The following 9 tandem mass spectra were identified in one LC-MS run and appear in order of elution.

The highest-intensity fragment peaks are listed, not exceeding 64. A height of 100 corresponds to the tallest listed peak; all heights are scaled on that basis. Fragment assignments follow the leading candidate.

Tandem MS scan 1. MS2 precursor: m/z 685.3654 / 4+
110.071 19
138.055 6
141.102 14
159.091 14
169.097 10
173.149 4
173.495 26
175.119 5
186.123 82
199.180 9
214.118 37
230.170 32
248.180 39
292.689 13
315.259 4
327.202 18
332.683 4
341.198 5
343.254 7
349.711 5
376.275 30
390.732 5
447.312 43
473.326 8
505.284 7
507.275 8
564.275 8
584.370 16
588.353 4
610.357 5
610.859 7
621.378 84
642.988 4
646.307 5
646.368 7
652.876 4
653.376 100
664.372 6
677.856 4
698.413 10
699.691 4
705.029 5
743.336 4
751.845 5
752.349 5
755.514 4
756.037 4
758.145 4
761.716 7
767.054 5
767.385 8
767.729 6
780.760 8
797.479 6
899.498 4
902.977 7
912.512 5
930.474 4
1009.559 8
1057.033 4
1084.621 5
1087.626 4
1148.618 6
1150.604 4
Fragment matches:
- 376.275: y1 +K(tmt)
- 447.312: y2 +A
- 584.370: y3 +H
- 292.689: y3 2+
- 698.413: y4 +N
- 349.711: y4 2+
- 797.479: y5 +V
- 912.512: y6 +D
- 1009.559: y7 +P
- 505.284: y7 2+
- 341.198: y4-NH3 2+
- 390.732: y5-NH3 2+
- 110.071: H immonium
- 159.091: W immonium
- 230.170: whole tag
Potential peptides:
* (tmt)-NVIIWGNHSSTQYPDVNHAK(tmt) 90%
Elemental formula: C117[13C]8H190N32[15N]2O35 | Explained intensity: 26%

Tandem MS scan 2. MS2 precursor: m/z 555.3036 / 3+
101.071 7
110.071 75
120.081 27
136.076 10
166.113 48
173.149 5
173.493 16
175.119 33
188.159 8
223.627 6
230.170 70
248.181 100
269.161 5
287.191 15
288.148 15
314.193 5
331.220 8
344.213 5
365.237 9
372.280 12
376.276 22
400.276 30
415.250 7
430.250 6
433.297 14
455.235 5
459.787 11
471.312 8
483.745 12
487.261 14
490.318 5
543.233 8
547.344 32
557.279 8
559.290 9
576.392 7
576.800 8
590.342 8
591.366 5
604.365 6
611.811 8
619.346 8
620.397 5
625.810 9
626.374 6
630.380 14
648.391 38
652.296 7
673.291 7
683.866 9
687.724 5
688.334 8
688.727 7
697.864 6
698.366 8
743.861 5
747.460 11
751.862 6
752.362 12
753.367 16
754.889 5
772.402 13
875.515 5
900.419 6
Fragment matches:
- 175.119: y1 +R
- 331.220: y2 +R
- 166.113: y2 2+
- 223.627: y3 2+ +D
- 288.148: y4 2+ +E
- 287.191: b1 +(tmt)-G
- 400.276: b2 +I
- 547.344: b3 +F
- 648.391: b4 +T
- 747.460: b5 +V
- 875.515: b6 +Q
- 314.193: y2-NH3
- 557.279: y4-H2O
- 673.291: y5-NH3
- 900.419: y7-NH3
- 630.380: b4-H2O
- 372.280: a2
- 620.397: a4
- 101.071: Q immonium
- 120.081: F immonium
- 230.170: whole tag
Potential peptides:
* (tmt)-GIFTVQVDEDRR 99%
Elemental formula: C69[13C]4H119N20[15N]O23 | Explained intensity: 44%

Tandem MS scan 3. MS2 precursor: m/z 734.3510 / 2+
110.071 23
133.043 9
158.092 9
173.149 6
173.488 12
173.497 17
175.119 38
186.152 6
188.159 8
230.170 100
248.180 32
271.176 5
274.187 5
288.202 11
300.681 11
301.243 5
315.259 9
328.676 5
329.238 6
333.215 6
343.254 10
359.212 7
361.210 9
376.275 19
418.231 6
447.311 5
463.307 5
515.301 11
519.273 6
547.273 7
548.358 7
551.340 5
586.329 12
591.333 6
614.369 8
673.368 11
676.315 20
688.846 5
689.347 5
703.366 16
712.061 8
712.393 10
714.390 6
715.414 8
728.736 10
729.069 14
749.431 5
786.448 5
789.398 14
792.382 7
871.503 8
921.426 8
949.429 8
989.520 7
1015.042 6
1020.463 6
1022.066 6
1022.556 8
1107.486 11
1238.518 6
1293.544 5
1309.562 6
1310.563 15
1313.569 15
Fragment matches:
- 175.119: y1 +R
- 288.202: y2 +I
- 519.273: y4 +AC(cam)
- 792.382: y6 +IC(cam)
- 921.426: y7 +E
- 1107.486: y9 +GE
- 361.210: b1 +(tmt)-M
- 418.231: b2 +G
- 547.273: b3 +E
- 676.315: b4 +E
- 789.398: b5 +I
- 949.429: b6 +C(cam)
- 1020.463: b7 +A
- 158.092: y1-NH3
- 271.176: y2-NH3
- 333.215: a1
- 133.043: C(cam) immonium
- 230.170: whole tag
Potential peptides:
* (tmt)-MGEEIC(cam)AC(cam)IR 99%
Elemental formula: C56[13C]4H103N16[15N]O19S3 | Explained intensity: 39%

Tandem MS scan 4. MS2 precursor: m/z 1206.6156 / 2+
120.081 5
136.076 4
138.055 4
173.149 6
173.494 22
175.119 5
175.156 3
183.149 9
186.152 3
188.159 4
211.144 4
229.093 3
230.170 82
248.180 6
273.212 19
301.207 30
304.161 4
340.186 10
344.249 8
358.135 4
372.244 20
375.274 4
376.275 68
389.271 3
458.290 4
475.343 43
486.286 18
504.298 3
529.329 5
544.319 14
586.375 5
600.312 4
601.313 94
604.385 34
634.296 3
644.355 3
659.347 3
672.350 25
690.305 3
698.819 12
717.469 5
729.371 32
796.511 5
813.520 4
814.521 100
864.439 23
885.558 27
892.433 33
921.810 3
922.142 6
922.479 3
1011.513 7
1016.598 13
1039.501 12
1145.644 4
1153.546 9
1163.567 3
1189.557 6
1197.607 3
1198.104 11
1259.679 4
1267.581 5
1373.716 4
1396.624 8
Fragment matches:
- 376.275: y1 +K(tmt)
- 475.343: y2 +V
- 604.385: y3 +E
- 717.469: y4 +I
- 814.521: y5 +P
- 885.558: y6 +A
- 1016.598: y7 +M
- 1145.644: y8 +E
- 1259.679: y9 +N
- 1373.716: y10 +N
- 301.207: b1 +(tmt)-A
- 372.244: b2 +A
- 486.286: b3 +N
- 601.313: b4 +D
- 672.350: b5 +A
- 729.371: b6 +G
- 892.433: b7 +Y
- 1039.501: b8 +F
- 1153.546: b9 +N
- 1267.581: b10 +N
- 1396.624: b11 +E
- 586.375: y3-H2O
- 796.511: y5-H2O
- 273.212: a1
- 344.249: a2
- 458.290: a3
- 644.355: a5
- 864.439: a7
- 1011.513: a8
- 1197.607: p-H2O 2+
- 1198.104: p-NH3 2+
- 183.149: int PI-CO
- 211.144: int PI
- 229.093: int NN
- 340.186: int PIE
- 358.135: int NNE
- 120.081: F immonium
- 136.076: Y immonium
- 230.170: whole tag
Potential peptides:
* (tmt)-AANDAGYFNNEMAPIEVK(tmt) 99%
Elemental formula: C101[13C]8H168N24[15N]2O33S | Explained intensity: 85% | Protein: Acetyl-CoA acyltransferase 2 (ACAA2, A0A8D0NUH5) | Protein's organism: Sus scrofa

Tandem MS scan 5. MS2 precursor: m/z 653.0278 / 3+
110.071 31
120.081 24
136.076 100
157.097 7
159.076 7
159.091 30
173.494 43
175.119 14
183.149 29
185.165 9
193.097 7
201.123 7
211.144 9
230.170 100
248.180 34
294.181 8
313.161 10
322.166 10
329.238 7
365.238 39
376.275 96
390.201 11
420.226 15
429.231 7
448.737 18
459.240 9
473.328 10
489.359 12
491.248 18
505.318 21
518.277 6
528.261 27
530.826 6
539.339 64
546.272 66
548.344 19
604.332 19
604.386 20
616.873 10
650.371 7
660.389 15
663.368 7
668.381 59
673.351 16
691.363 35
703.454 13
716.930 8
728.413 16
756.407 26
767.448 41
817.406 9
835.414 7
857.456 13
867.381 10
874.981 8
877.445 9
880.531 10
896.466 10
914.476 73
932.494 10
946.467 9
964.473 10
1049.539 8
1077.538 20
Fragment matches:
- 376.275: y1 +K(tmt)
- 539.339: y2 +Y
- 668.381: y3 +E
- 767.448: y4 +V
- 880.531: y5 +L
- 459.240: b3 +(tmt)-DGG
- 546.272: b4 +S
- 756.407: b6 +PI
- 857.456: b7 +T
- 914.476: b8 +G
- 1077.538: b9 +Y
- 650.371: y3-H2O
- 528.261: b4-H2O
- 896.466: b8-H2O
- 518.277: a4
- 728.413: a6
- 1049.539: a9
- 159.076: int TG
- 183.149: int PI-CO
- 211.144: int PI
- 136.076: Y immonium
- 230.170: whole tag
Potential peptides:
* (tmt)-DGGSPITGYLVEYK(tmt) 99%
Elemental formula: C84[13C]8H143N17[15N]2O27 | Explained intensity: 56%

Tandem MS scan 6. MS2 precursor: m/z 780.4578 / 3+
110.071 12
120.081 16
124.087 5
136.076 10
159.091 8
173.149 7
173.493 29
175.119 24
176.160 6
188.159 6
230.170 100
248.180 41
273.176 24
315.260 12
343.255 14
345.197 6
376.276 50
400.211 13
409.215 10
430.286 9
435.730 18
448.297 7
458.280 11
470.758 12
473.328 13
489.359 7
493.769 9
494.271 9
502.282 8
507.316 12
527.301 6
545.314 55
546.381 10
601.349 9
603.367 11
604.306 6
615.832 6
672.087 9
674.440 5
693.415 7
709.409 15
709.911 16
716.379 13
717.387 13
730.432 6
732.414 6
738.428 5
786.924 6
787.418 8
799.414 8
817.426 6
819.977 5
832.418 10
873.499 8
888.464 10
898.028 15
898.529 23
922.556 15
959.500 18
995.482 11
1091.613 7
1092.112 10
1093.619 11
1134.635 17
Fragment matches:
- 376.276: y1 +K(tmt)
- 489.359: y2 +L
- 546.381: y3 +G
- 674.440: y4 +Q
- 922.556: y6 +TF
- 1134.635: y8 +PD
- 819.977: y10 2+ +FK(tmt)
- 898.028: y12 2+ +GV
- 343.255: b1 +(tmt)-L
- 430.286: b2 +S
- 545.314: b3 +D
- 603.367: b7 2+
- 709.409: b9 2+ +PD
- 527.301: b3-H2O
- 315.260: a1
- 120.081: F immonium
- 230.170: whole tag
- 709.911: b9 2+ M+1
- 898.529: y12 2+ M+1
Potential peptides:
* (tmt)-LSDGVFK(tmt)PDTFQGLK(tmt) 99%
Elemental formula: C100[13C]12H178N21[15N]3O29 | Explained intensity: 45% | Protein: Proline and arginine rich end leucine rich repeat protein (PRELP, A0A8D0N186) | Protein's organism: Sus scrofa

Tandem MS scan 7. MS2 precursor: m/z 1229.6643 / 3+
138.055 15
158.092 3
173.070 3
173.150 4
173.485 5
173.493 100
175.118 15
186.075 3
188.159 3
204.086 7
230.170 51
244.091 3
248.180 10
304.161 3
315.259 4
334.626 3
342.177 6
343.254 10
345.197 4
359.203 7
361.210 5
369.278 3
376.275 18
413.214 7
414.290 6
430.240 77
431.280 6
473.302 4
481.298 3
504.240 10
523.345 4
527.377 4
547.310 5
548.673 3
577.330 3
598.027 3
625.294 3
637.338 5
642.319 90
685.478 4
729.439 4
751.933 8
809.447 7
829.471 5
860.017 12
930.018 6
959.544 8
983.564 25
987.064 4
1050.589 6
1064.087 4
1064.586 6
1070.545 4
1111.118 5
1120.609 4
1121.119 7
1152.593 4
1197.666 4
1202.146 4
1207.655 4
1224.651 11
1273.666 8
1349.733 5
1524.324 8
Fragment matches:
- 175.118: y1 +R
- 359.203: y3 +PS
- 430.240: y4 +A
- 642.319: y6 +PD
- 1070.545: y10
- 959.544: y15 2+
- 1207.655: y20 2+
- 473.302: b2 +(tmt)-SR
- 1273.666: b9
- 637.338: b9 2+
- 1064.087: b15 2+
- 1202.146: b17 2+ +LY
- 158.092: y1-NH3
- 342.177: y3-NH3
- 413.214: y4-NH3
- 625.294: y6-NH3
- 230.170: whole tag
- 1064.586: b15 2+ M+1
Potential peptides:
* (tmt)-SRPTSITWDGLNPDK(tmt)LYTLVLTDPDAPSR 90%
Elemental formula: C159[13C]8H266N40[15N]2O51 | Explained intensity: 45% | Protein: Phosphatidylethanolamine-binding protein 1 (PEBP1, A0A8D1IYQ4) | Protein's organism: Sus scrofa

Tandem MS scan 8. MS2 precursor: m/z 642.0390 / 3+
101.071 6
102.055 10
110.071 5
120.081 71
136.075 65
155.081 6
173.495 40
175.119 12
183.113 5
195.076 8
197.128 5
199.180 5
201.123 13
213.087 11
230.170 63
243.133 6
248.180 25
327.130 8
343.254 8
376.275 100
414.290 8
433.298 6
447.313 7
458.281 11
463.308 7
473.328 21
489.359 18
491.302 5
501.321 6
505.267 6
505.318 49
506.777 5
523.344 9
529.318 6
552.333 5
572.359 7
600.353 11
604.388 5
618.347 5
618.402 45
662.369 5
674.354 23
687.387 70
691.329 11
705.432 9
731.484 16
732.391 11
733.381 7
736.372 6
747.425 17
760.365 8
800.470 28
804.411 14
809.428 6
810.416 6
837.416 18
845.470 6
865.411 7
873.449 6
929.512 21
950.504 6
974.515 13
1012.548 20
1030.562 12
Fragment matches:
- 376.275: y1 +K(tmt)
- 505.318: y2 +E
- 618.402: y3 +L
- 731.484: y4 +L
- 343.254: b1 +(tmt)-L
- 414.290: b2 +A
- 501.321: b3 +S
- 572.359: b4 +A
- 687.387: b5 +D
- 800.470: b6 +I
- 929.512: b7 +E
- 1030.562: b8 +T
- 1012.548: b8-H2O
- 473.328: a3
- 243.133: int IE
- 102.055: E immonium
- 136.075: Y immonium
- 230.170: whole tag
Potential peptides:
* (tmt)-LASADIETYLLEK(tmt) 99%
Elemental formula: C82[13C]8H148N16[15N]2O27 | Explained intensity: 52%

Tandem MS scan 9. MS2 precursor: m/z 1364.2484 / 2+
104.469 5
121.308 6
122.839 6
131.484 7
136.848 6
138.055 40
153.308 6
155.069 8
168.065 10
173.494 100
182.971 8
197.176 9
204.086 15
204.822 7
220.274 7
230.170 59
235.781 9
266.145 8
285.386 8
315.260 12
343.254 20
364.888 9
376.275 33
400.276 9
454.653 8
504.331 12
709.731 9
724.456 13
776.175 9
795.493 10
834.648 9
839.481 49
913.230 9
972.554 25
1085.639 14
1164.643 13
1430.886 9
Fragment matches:
- 376.275: y1 +K(tmt)
- 504.331: y2 +Q
- 972.554: y6
- 1085.639: y7 +L
- 343.254: b1 +(tmt)-L
- 400.276: b2 +G
- 724.456: b6
- 839.481: b7 +D
- 1164.643: b10 +PVE
- 315.260: a1
- 230.170: whole tag
Potential peptides:
* (tmt)-LGPGGLDPVEVYESLPEELQK(tmt) 90%
Elemental formula: C118[13C]8H201N25[15N]2O39 | Explained intensity: 44% | Protein: Hsp90 co-chaperone Cdc37 (CDC37, A0A8D0TK45) | Protein's organism: Sus scrofa

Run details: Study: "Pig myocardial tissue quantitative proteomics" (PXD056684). Biological source: Sus scrofa domesticus. Sample conditions: strain: Large White; material: myocardial tissue. Cleavage enzyme: trypsin. These are HCD spectra acquired on Orbitrap Fusion.